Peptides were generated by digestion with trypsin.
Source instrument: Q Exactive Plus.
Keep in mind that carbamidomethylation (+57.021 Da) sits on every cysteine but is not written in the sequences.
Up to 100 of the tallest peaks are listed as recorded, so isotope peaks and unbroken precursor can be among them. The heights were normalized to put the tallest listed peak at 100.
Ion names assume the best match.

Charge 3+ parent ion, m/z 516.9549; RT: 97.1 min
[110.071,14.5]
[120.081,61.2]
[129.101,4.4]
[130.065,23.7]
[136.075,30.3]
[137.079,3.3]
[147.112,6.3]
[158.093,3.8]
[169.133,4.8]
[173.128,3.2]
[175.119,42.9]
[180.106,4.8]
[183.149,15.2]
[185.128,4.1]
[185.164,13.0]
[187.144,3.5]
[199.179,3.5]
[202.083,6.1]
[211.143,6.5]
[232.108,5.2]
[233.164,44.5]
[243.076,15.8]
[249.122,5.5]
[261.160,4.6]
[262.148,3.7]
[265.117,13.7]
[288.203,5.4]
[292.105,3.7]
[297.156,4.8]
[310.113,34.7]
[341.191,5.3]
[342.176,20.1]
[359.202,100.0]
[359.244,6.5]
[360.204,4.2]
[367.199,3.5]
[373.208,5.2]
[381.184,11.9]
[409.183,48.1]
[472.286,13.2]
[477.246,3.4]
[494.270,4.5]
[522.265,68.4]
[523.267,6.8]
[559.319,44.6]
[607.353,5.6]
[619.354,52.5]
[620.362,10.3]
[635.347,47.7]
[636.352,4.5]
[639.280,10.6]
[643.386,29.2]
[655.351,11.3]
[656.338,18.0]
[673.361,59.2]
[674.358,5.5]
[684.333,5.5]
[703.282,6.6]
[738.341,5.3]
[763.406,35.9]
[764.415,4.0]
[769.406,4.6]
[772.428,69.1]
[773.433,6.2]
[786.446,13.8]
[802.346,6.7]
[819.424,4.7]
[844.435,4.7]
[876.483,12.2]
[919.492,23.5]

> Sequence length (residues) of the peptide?
Length: 14 residues.

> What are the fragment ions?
[(175.119, "y1"), (262.148, "y2"), (359.202, "y3"), (180.106, "y3(2+)"), (472.286, "y4"), (559.319, "y5"), (673.361, "y6"), (786.446, "y7"), (310.113, "b3"), (409.183, "b4"), (522.265, "b5"), (635.347, "b6"), (763.406, "b7"), (876.483, "b8"), (158.093, "y1-NH3"), (341.191, "y3-H2O"), (342.176, "y3-NH3"), (655.351, "y6-H2O"), (656.338, "y6-NH3"), (292.105, "b3-H2O"), (381.184, "a4"), (494.270, "a5"), (607.353, "a6"), (183.149, "internal IP-CO"), (202.083, "internal NS"), (211.143, "internal IP"), (110.071, "immonium H"), (360.204, "y3+i"), (523.267, "b5+i"), (636.352, "b6+i"), (674.358, "y6+i"), (764.415, "b7+i")]

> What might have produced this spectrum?
DGHVILQLNSIPSR (prob. 99%)

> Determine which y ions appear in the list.
y1, y2, y3, y4, y5, y6 and y7.

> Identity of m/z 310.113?
You are looking at b3 at m/z 310.113, which corresponds to the first 3 residues (DGH), charge 1+.